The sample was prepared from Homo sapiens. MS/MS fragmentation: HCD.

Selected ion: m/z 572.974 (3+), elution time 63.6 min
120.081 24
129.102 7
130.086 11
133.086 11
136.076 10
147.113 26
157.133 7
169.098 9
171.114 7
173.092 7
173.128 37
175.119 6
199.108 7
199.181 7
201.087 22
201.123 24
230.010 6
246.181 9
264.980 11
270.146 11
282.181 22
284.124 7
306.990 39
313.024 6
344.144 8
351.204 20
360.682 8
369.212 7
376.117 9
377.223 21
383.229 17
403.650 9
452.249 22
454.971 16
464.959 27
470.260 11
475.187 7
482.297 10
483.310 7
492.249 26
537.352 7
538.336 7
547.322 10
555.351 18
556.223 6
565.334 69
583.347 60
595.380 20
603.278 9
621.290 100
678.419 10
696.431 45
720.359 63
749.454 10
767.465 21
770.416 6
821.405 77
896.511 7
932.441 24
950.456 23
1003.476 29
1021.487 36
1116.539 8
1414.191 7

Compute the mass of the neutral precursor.
1715.900 Da, from (m/z − 1.00728) × 3.

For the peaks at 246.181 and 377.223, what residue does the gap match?
The difference is 131.042, which corresponds to methionine (M), residue mass 131.040.

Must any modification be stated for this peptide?
No, there is none to report.

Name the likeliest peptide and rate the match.
TPALSLIAETVEDMVK
Confidence: confident, 99%

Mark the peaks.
{"129.102": "y1-H2O", "130.086": "y1-NH3", "147.113": "y1", "169.098": "internal PA", "171.114": "a2", "173.092": "internal AE-CO", "173.128": "internal LS-CO", "199.108": "b2", "201.087": "internal AE", "201.123": "internal LS", "246.181": "y2", "270.146": "b3", "282.181": "internal PAL", "344.144": "internal VED", "360.682": "y6^2+", "369.212": "internal PALS", "376.117": "internal EDM", "377.223": "y3", "383.229": "b4", "452.249": "b5-H2O", "470.260": "b5", "475.187": "internal VEDM", "482.297": "internal PALSL", "492.249": "y4", "555.351": "a6", "565.334": "b6-H2O", "583.347": "b6", "595.380": "internal PALSLI", "603.278": "y5-H2O", "621.290": "y5", "678.419": "b7-H2O", "696.431": "b7", "720.359": "y6", "749.454": "b8-H2O", "767.465": "b8", "821.405": "y7", "896.511": "b9", "932.441": "y8-H2O", "950.456": "y8", "1003.476": "y9-H2O", "1021.487": "y9"}

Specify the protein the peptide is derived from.
Mediator of RNA polymerase II transcription subunit 1 (MED1, Q15648), residues 522 to 537.

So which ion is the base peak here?
It is y5 at m/z 621.290: the last 5 residues (EDMVK), charge 1+.

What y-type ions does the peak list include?
y1, y2, y3, y4, y5, y6, y7, y8 and y9.